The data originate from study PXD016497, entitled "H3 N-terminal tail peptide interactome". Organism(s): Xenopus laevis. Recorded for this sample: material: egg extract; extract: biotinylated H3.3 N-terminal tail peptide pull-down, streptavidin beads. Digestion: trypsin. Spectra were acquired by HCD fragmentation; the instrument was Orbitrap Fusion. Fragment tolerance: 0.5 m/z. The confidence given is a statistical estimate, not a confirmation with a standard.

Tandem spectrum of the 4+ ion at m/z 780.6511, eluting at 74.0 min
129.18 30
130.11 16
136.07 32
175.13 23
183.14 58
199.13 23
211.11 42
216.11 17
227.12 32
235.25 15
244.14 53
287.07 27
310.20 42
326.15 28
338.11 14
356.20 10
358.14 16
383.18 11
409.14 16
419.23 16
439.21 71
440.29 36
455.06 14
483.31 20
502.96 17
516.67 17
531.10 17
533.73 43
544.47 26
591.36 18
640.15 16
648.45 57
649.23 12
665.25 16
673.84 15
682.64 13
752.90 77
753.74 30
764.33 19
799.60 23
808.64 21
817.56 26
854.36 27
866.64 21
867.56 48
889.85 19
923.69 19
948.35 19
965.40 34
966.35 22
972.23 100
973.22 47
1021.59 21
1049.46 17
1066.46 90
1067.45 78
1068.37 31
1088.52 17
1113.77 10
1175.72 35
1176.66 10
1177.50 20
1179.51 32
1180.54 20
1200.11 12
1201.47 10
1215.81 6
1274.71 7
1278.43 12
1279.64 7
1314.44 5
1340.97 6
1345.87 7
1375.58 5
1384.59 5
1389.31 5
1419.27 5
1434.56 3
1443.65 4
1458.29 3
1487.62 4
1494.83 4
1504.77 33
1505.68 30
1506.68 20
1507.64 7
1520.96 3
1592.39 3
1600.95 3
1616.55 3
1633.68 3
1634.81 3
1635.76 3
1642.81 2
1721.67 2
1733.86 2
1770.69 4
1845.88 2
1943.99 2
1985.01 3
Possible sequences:
#1 YASICQQNGIVPIVEPEVLPDGEHDLKR (confidence 0.99)
Modified residues: none | Calculated mass: 3118.5757 Da | Precursor error: -0.1 ppm | Matched intensity: 42% | Backbone bonds with an ion: 13 of 27 | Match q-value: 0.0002
Explained peaks:
972.23	y17^2+
1066.46	y9
752.90	y13^2+
648.45	y17^3+
533.73	y9^2+
965.40	b9
1504.77	y13
136.07	immonium Y
1179.51	y10
1505.68	y13 iso1
854.36	y7
817.56	y14^2+
799.60	b15-18^2+
175.13	y1
966.35	b9 iso1
1021.59	y18^2+
808.64	b15^2+ or y14-18^2+
1180.54	y10 iso1
1177.50	b11
483.31	b9^2+
923.69	y16^2+
948.35	b9-17
531.10	y4
1049.46	y9-17
640.15	y11^2+
235.25	b2
1278.43	y11
1274.71	b12
1443.65	y26^2+
1487.62	y13-17
1634.81	y14 iso1
1633.68	y14
1845.88	y16